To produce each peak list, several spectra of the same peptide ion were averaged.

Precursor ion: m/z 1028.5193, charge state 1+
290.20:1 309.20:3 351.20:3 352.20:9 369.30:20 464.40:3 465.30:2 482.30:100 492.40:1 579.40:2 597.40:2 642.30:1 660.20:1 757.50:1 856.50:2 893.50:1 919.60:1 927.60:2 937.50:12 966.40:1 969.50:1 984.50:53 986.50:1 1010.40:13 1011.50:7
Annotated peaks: {"369.30": "y3 +PPR", "482.30": "y4 +I", "597.40": "y5 +D", "351.20": "y3-H2O", "352.20": "y3-NH3", "464.40": "y4-H2O", "1010.40": "parent-H2O"}
Rank 1: TAVC[Carbamidomethyl]DIPPR, probability 0.99
PTMs: carbamidomethylation on C4
Elemental formula: C43H73N13O14S
Theoretical neutral mass: 1027.5121 Da
Bonds covered: 3 of 8
Residues the ladder does not order: T1-C4, P7-R9

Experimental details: Biological source: Rattus norvegicus. Precursors were fragmented using CID. Fragments were measured at unit resolution, so match them within 0.5 m/z.